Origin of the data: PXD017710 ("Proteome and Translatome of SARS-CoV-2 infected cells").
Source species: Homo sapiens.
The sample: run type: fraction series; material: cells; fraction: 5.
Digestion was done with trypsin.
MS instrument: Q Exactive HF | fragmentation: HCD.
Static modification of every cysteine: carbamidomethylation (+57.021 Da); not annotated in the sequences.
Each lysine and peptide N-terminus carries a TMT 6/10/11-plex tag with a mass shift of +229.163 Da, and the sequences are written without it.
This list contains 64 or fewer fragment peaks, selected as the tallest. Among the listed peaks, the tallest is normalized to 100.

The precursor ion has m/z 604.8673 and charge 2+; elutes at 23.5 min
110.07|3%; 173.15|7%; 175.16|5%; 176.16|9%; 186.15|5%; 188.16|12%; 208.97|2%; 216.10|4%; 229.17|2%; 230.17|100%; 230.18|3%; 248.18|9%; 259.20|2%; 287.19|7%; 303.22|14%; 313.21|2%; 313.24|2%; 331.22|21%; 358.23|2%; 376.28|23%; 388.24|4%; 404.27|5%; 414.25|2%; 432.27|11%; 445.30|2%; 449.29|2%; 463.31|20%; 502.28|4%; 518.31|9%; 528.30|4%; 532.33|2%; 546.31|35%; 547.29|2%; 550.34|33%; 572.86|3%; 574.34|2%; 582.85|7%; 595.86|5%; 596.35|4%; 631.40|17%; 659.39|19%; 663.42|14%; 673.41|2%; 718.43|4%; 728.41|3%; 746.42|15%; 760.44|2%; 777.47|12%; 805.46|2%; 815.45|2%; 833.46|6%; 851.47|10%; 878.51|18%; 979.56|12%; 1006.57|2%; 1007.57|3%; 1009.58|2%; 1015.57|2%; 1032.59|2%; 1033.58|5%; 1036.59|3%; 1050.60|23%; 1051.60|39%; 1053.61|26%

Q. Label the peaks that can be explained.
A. 216.10 internal TN | 230.17 cleaved tag | 303.22 a(1) | 331.22 b(1) | 376.28 y(1) | 404.27 a(2) | 414.25 b(2)-H2O | 432.27 b(2) | 445.30 y(2)-H2O | 463.31 y(2) | 518.31 a(3) | 528.30 b(3)-H2O | 532.33 y(3)-H2O | 546.31 b(3) | 550.34 y(3) | 595.86 precursor-H2O^2 | 596.35 precursor-NH3^2 | 631.40 a(4) | 659.39 b(4) | 663.42 y(4) | 718.43 a(5) | 728.41 b(5)-H2O | 746.42 b(5) | 760.44 y(5)-NH3 | 777.47 y(5) | 805.46 a(6) | 815.45 b(6)-H2O | 833.46 b(6) | 878.51 y(6)

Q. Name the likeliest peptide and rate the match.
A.
* TTNLSSK 0.99

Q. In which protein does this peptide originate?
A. Exocyst complex component 5 (EXOC5, O00471), residues 314 to 320.